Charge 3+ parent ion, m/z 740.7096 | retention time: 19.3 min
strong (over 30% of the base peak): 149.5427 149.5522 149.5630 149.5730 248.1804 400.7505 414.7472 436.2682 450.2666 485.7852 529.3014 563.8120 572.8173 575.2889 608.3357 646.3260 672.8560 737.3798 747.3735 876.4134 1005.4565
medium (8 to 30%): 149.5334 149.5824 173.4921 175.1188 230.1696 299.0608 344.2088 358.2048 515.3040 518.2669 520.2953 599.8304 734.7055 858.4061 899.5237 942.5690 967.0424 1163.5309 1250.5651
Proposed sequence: (+229.16)-RAGNSLAASSAEETAGSAQGR (prob. 0.99)
Theoretical neutral mass: 2219.1093 Da
Precursor error: -1.1 ppm
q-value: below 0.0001
Measured neutral mass: 2219.107 Da
Fragment matches: 175.12 y1 | 230.17 intact tag | 358.20 b5++ | 414.75 b6++ | 450.27 b7++ | 485.79 b8++ | 518.27 y5 | 520.30 b9-H2O++ | 529.30 b9++ | 563.81 b10-H2O++ | 572.82 b10++ | 575.29 y6 | 608.34 b11++ | 646.33 y7 | 672.86 b12++ | 734.71 parent-H2O+++ | 737.38 b13++ | 747.37 y8 | 858.41 y9-H2O | 876.41 y9 | 899.52 b7 | 1005.46 y10 | 1163.53 y12 | 1250.57 y13

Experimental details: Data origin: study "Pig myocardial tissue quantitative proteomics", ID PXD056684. The origin of the sample is Sus scrofa domesticus. Sample conditions: strain: Large White; material: myocardial tissue. enzyme=trypsin. The peptide ions were fragmented by HCD; the mass spectrometer was Orbitrap Fusion.